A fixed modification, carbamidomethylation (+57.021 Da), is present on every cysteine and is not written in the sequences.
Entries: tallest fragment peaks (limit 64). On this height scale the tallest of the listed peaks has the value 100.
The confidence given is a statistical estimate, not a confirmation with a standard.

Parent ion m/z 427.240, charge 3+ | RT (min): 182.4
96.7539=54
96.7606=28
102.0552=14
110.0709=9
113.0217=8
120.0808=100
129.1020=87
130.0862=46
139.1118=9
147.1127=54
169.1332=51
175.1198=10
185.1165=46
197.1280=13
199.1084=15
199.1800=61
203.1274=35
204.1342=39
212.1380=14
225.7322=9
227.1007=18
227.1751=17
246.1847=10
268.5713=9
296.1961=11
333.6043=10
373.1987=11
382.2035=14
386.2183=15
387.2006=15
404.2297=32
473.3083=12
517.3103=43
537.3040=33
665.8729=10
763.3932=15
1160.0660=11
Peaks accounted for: y1 +K (147.1127), y2 +V (246.1847), y5 +GFS (537.3040), y7 +PE (763.3932), y7++ (382.2035), b3 +KFQ (404.2297), b4 +L (517.3103), y1-H2O (129.1020), y1-NH3 (130.0862), y7-H2O++ (373.1987), b3-H2O (386.2183), b3-NH3 (387.2006), Imm-E (102.0552), Imm-F (120.0808)
Rank 1: KFQLPEGFSVK [almost certain]
Chemical formula: C61H94N14O16
Share of listed intensity explained: 50%
Cleavages seen: 5 of 10
From protein: AB hydrolase-1 domain-containing protein (TRIADDRAFT_64238, B3S705)
Location: 82-92
Measured neutral mass: 1278.698 Da

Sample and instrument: Origin (species): Trichoplax sp. H2. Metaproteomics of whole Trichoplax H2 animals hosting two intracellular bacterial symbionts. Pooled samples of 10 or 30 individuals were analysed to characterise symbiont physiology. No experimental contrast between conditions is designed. Sample conditions: material: whole animals. Peptides were produced with trypsin as the protease. Peptides were fragmented with HCD and the spectra were recorded on Q Exactive.